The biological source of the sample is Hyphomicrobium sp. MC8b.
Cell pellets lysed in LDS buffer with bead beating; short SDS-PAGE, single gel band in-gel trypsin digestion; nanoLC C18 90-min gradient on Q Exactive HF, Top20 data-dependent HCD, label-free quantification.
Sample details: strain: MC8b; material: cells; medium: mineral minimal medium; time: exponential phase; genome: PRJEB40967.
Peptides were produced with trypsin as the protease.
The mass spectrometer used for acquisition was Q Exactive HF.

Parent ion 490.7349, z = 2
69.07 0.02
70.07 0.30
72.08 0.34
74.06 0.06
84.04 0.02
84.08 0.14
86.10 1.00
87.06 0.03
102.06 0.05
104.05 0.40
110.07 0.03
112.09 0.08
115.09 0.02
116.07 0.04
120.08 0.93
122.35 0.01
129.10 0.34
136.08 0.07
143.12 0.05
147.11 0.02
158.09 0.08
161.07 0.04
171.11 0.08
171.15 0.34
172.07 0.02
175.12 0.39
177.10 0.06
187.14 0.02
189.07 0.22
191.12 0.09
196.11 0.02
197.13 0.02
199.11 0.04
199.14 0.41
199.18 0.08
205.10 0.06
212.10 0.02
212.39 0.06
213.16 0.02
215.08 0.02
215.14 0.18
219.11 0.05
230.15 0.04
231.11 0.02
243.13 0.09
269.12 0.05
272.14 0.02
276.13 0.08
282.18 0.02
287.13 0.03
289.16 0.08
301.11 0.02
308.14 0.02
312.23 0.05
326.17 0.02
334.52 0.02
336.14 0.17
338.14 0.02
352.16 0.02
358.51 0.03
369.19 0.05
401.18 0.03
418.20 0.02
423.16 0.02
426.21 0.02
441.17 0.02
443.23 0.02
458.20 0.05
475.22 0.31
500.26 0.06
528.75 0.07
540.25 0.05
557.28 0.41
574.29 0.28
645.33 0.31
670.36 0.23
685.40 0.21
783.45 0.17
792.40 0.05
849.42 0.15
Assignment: MGFAVGNER, probability 0.99
Mods: none | Elemental formula: C41H65N13O13S | Calculated mass: 979.4546 Da | Share of listed intensity explained: 47% | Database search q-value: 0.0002 | Observed mass: 979.455 Da | Residues whose order the peaks leave open: N7-E8
Assigned peaks: y1 (175.12), y3 (418.20), y4 (475.22), y5 (574.29), y6 (645.33), y7 (792.40), y8 (849.42), b2 (189.07), b3 (336.14), y1-NH3 (158.09), y2-NH3 (287.13), y3-NH3 (401.18), y4-NH3 (458.20), a2 (161.07), a3 (308.14), internal AV-CO (143.12), internal AV (171.11), internal GN (172.07), internal GF-CO (177.10), internal FA-CO (191.12), internal GF (205.10), internal FA (219.11), internal GFA (276.13), internal GNE (301.11), immonium V (72.08), immonium E-H2O (84.04), immonium N (87.06), immonium E (102.06), immonium M (104.05), immonium R-NH3 (112.09), immonium F (120.08)